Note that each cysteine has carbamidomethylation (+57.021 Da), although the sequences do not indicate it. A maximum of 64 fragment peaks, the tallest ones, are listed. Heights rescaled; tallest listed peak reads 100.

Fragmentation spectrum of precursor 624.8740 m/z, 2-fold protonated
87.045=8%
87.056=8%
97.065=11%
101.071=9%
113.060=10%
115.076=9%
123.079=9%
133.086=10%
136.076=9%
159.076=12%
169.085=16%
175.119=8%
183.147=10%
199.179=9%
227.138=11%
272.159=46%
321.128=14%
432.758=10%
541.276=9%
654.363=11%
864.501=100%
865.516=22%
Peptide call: SALLPLLGHATR, probability 0.99
Calculated monoisotopic mass: 1247.7350 Da
Precursor mass error: -1.2 ppm
Share of listed intensity explained: 54%
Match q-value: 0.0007
Protein: Importin N-terminal domain-containing protein (CHLRE_12g520550v5, A0A2K3D415)
Residues: 91-102
Neutral mass: 1247.733 Da
Fragment ions: 864.501 -> y8, 272.159 -> b3, 159.076 -> b2, 654.363 -> y6, 432.758 -> y8(2+), 541.276 -> y5, 175.119 -> y1

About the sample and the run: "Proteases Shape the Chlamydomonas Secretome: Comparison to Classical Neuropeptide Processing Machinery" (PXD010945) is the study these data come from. Sample origin: Chlamydomonas reinhardtii. The sample: material: soluble secretome of mating gametes; extract: SDS-PAGE gel slice, tryptic digest. Protein cleavage by trypsin. Tandem mass spectra were obtained on Orbitrap Fusion.